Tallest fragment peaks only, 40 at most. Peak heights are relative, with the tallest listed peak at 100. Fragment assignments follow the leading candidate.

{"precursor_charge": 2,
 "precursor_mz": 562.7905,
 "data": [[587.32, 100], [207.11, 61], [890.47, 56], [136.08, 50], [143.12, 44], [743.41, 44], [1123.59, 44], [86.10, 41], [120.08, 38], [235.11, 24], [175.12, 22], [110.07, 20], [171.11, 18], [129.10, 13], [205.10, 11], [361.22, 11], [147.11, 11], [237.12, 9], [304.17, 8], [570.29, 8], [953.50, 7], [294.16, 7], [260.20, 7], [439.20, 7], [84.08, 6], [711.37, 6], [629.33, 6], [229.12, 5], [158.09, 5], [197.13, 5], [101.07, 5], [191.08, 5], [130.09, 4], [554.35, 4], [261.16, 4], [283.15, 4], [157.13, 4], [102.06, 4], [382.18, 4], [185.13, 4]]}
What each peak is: [(102.06, "Imm-E"), (120.08, "Imm-F"), (136.08, "Imm-Y"), (158.09, "y1-NH3"), (175.12, "y1"), (197.13, "VP internal"), (205.10, "FG internal"), (207.11, "a2"), (235.11, "b2"), (294.16, "y5^2"), (304.17, "FGV internal"), (361.22, "y3"), (439.20, "b4"), (570.29, "y5-NH3"), (587.32, "y5"), (743.41, "y7"), (890.47, "y8")]
Leading candidate: AYFGVPESVR [confident, 99%]
Mass error: +0.2 ppm | Share of listed intensity explained: 63% | Cleavages seen: 6 of 9 | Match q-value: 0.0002 | Organism: Streptomyces rimosus | Order not fixed by the main ion series: A1-Y2, P6-E7, S8-V9

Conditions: Organism of origin: Streptomyces rimosus subsp. rimosus. Recorded for this sample: material: cells. Digestion protease: trypsin. Mass spectrometer: Q Exactive HF. These are deconvoluted peaks, so an ion of higher charge, the precursor included, can appear at its 1+ m/z.